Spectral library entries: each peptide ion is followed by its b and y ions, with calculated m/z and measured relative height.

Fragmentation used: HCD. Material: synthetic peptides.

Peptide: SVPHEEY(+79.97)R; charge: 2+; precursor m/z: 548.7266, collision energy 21
187.108,2 "b2"
455.676,100 "y6 2+"
676.234,1 "y4"
813.293,1 "y5"
910.345,5 "y6"

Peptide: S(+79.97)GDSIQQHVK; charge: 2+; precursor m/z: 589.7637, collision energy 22
147.113,52 "y1"
246.181,25 "y2"
340.054,27 "b3"
383.240,33 "y3"
420.240,74 "y7 2+"
427.086,21 "b4"
477.754,37 "y8 2+"
506.265,49 "y9 2+"
511.299,40 "y4"
639.357,100 "y5"
752.441,31 "y6"
839.473,66 "y7"
1032.415,51 "b9"

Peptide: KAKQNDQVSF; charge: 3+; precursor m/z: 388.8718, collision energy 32
166.086,100 "y1"
200.139,12 "b2"
253.118,27 "y2"
285.672,2 "b5 2+"
328.234,3 "b3"
343.185,19 "b6 2+"
407.214,8 "b7 2+"
456.293,2 "b4"
456.749,2 "b8 2+"
570.336,4 "b5"
685.363,14 "b6"
813.421,13 "b7"

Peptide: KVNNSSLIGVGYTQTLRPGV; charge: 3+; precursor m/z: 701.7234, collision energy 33
118.086,17 "y1"
175.108,4 "y2"
228.171,4 "b2"
272.160,100 "y3"
342.214,3 "b3"
428.262,50 "y4"
428.748,5 "b8 2+"
436.253,3 "y8 2+"
456.257,3 "b4"
457.259,13 "b9 2+"
506.793,3 "b10 2+"
535.304,4 "b11 2+"
541.346,35 "y5"
543.289,5 "b5"
630.321,14 "b6"
642.393,63 "y6"
667.359,7 "b13 2+"
737.425,3 "y14 2+"
743.405,55 "b7"
770.452,48 "y7"
856.489,23 "b8"
871.500,57 "y8"
881.478,3 "y17 2+"
913.510,48 "b9"
916.505,34 "b17 2+"
1012.579,16 "b10"
1034.563,16 "y9"
1069.600,16 "b11"
1091.584,42 "y10"
1190.653,3 "y11"
1247.674,7 "y12"

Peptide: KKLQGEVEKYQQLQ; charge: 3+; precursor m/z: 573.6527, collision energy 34
129.102,30 "b2 2+"
147.076,100 "y1"
257.197,9 "b2"
260.160,21 "y2"
342.706,3 "b6 2+"
370.281,6 "b3"
392.240,2 "b7 2+"
456.761,5 "b8 2+"
498.340,5 "b4"
520.809,4 "b9 2+"
555.361,2 "b5"
602.340,7 "b10 2+"
666.370,23 "b11 2+"
684.404,12 "b6"
730.399,22 "b12 2+"
783.472,10 "b7"
786.941,10 "b13 2+"
795.928,3 "y13 2+"
807.436,2 "y6"
912.515,14 "b8"
936.479,3 "y7"
1040.610,4 "b9"